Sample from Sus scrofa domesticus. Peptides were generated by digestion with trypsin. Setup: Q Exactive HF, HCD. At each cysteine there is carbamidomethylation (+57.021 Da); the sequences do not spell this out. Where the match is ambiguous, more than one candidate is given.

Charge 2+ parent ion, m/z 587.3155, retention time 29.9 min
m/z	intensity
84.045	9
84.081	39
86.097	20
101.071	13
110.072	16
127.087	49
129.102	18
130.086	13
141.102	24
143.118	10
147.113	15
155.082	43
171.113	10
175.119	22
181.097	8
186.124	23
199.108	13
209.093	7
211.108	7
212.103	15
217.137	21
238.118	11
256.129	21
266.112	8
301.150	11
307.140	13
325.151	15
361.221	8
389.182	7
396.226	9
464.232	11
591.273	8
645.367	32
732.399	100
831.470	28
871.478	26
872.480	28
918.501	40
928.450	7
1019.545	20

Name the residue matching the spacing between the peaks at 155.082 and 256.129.
The distance between the peaks is 101.047, which fits the residue mass of threonine (T), 101.048.

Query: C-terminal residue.
R (arginine).

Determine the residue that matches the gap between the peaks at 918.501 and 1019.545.
With a residue mass of 101.048, threonine (T) matches the gap of 101.044.

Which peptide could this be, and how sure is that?
GPTSVSGQVSVR - confident, 99%

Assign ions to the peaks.
84.045 (immonium Q-NH3), 101.071 (immonium Q), 127.087 (a(2)), 155.082 (b(2)), 171.113 (PT-CO internal), 175.119 (y(1)), 181.097 (PT-H2O internal), 199.108 (PT internal), 238.118 (b(3)-H2O), 256.129 (b(3)), 325.151 (b(4)-H2O), 361.221 (y(3)), 645.367 (y(6)), 732.399 (y(7)), 831.470 (y(8)), 918.501 (y(9)), 1019.545 (y(10))

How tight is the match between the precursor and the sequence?
The m/z should be 587.3148 in theory, so the error is +1.3 ppm.

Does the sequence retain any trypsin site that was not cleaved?
No site was missed.

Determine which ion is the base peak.
mz=732.399; ion=y(7); description=the last 7 residues (SGQVSVR), charge 1+

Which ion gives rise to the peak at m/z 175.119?
The peak at m/z 175.119 is assigned to y(1), which represents the last residue (R), charge 1+.